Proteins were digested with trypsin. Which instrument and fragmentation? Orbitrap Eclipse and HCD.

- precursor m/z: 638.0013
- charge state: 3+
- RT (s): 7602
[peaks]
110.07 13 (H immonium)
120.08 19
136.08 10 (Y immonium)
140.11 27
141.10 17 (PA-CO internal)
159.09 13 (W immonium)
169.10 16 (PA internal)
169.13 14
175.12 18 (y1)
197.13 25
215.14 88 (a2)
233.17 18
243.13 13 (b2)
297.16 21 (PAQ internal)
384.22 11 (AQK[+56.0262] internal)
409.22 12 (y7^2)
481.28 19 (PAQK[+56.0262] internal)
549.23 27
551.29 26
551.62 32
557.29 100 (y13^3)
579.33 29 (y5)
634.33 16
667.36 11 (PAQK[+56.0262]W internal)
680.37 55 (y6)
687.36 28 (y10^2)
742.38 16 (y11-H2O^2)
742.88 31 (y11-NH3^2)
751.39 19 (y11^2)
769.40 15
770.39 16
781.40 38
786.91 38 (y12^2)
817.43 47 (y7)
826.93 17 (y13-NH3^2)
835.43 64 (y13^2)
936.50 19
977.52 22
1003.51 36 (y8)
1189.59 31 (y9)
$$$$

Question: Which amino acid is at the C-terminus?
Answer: Arginine, symbol R.

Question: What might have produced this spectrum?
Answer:
- ELPAQK[+56.0262]WWHTGALYR, probability 0.90